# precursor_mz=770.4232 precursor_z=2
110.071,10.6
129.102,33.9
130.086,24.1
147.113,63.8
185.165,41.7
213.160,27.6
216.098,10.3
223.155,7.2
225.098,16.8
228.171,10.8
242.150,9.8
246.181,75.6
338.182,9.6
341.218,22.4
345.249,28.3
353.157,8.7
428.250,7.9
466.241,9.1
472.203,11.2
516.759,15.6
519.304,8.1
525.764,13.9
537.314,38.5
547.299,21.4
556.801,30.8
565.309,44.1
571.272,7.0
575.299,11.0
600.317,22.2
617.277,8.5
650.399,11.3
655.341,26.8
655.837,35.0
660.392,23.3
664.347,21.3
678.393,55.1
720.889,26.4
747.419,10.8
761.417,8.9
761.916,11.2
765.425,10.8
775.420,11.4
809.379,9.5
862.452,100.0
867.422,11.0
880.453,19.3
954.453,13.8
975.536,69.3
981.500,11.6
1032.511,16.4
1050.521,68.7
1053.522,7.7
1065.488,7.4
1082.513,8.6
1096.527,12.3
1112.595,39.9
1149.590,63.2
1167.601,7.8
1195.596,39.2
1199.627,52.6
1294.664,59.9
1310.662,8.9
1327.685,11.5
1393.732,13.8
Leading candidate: VLQSHISDTS(fo)VVVK
P(correct): 80%
Alternatives: VLQSHISDT(fo)SVVVK (5%)
The peaks do not settle the modification site.
Observed mass: 1538.832 Da
Ions assigned under the best match:
mz,ion
110.07,H immonium
129.10,y1-H2O
130.09,y1-NH3
147.11,y1
185.17,a2
213.16,b2
216.10,internal QS
225.10,internal SH
228.17,y2-H2O
242.15,internal LQ
246.18,y2
338.18,internal SHI
341.22,b3
345.25,y3
353.16,internal QSH
428.25,b4
466.24,internal LQSH
537.31,a5
547.30,b5-H2O
556.80,y10^2+
565.31,b5
600.32,y11^2+
650.40,a6
655.34,y12-H2O^2+
655.84,y12-NH3^2+
660.39,y6
664.35,y12^2+
678.39,b6
720.89,y13^2+
747.42,b7-H2O
761.42,parent-H2O^2+
761.92,parent-NH3^2+
765.43,b7
775.42,y7
862.45,y8
880.45,b8
975.54,y9
981.50,b9
1096.53,b10
1112.60,y10
1167.60,a11
1195.60,b11
1199.63,y11
1294.66,b12
1310.66,y12-NH3
1327.69,y12
1393.73,b13

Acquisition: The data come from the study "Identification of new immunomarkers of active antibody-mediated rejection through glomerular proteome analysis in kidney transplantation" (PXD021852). The sample derives from Homo sapiens. Conditions of this sample: material: laser-microdissected glomeruli from FFPE kidney allograft biopsy. Protease used: trypsin. Instrument of acquisition: Orbitrap Fusion Lumos.